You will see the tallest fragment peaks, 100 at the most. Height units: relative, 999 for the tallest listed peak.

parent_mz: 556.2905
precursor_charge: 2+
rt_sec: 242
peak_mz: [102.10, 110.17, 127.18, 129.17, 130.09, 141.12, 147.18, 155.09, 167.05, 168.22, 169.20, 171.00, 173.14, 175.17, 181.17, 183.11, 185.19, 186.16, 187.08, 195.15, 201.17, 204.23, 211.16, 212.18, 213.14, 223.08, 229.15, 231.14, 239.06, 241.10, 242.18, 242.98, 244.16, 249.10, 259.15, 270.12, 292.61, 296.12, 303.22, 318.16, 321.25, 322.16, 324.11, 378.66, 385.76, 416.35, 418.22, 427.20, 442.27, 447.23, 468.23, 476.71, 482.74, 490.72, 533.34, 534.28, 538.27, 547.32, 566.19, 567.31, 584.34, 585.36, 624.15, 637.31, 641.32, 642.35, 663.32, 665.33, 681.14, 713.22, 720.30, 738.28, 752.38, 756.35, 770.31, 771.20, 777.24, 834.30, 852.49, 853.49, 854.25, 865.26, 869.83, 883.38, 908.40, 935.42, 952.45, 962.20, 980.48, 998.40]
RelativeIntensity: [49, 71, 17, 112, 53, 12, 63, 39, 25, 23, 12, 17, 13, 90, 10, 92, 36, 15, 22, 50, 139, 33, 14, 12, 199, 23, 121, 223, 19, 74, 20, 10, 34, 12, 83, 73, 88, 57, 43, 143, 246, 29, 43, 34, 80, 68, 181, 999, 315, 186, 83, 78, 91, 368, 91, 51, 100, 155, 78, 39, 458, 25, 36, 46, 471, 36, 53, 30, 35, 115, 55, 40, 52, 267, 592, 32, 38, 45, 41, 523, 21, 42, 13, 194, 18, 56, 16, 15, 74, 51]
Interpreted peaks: 175.17 = y1+ | 303.22 = y2+ | 416.35 = y3+ | 584.34 = y5+ | 292.61 = y5++ | 641.32 = y6+ | 321.25 = y6++ | 756.35 = y7+ | 378.66 = y7++ | 853.49 = y8+ | 427.20 = y8++ | 259.15 = b2+ | 418.22 = y8-H2O++ | 482.74 = y9-H2O++ | 241.10 = b2-H2O+ | 102.10 = a1+ | 231.14 = a2+ | 547.32 = p-H2O++ | 585.36 = y5+ iso1 | 642.35 = y6+ iso1
Ranked matches: {"EEPDGPALKR": 0.99}
Chemical formula: C47H78N14O17; Calculated mass: 1110.5669 Da; Mass error: -0.4 ppm; Intensity explained: 46%; Bonds covered: 7 of 9; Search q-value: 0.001; Observed mass: 1110.566 Da; Residues whose order the peaks leave open: P6-A7

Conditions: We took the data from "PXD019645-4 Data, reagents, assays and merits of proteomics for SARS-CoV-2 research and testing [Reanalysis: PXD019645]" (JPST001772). Protease: trypsin. For these measurements the instrument was Orbitrap Fusion Lumos. Fragment masses are of low resolution, good to about 0.5 m/z.